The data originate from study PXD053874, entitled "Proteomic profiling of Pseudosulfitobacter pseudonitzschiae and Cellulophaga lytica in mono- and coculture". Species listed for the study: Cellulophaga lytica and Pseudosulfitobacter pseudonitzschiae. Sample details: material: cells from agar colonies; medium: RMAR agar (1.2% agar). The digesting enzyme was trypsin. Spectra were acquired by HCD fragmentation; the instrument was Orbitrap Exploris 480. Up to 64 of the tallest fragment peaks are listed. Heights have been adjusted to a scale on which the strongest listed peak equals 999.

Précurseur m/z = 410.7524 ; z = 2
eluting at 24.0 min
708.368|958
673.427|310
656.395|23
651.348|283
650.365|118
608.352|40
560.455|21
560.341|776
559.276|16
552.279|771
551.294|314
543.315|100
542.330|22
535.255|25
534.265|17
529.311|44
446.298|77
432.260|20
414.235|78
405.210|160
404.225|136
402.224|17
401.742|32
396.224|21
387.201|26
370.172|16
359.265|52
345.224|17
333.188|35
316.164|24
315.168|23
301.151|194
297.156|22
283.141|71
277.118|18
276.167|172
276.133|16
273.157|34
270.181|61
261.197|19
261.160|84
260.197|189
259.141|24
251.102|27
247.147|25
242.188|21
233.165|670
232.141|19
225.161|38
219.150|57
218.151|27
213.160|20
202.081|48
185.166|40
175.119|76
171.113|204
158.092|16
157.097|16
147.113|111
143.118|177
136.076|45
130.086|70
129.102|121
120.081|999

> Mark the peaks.
120.08 → Imm-F
129.10 → y1-H2O
130.09 → y1-NH3
147.11 → y1
185.17 → internal VL-CO
202.08 → internal NS
213.16 → internal VL
233.17 → a2
242.19 → y2-H2O
260.20 → y2
261.16 → b2
283.14 → internal NSV-H2O
297.16 → internal INS-H2O
301.15 → internal NSV
315.17 → internal INS
359.27 → y3
401.74 → precursor-H2O++
414.24 → internal INSV
446.30 → y4
542.33 → y5-H2O
543.32 → y5-NH3
560.34 → y5
656.40 → y6-NH3
673.43 → y6

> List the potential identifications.
* FINSVLK - firm

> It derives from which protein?
Protein translocase subunit SecA (secA, F0RFD6, Cellulophaga lytica), residues 3 to 9.

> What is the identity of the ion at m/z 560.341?
At m/z 560.341 the ion is y5, which denotes the last 5 residues (NSVLK), charge 1+.

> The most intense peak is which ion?
The annotation at m/z 120.081 is Imm-F, which stands for the immonium ion of phenylalanine.

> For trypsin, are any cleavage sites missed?
None were missed.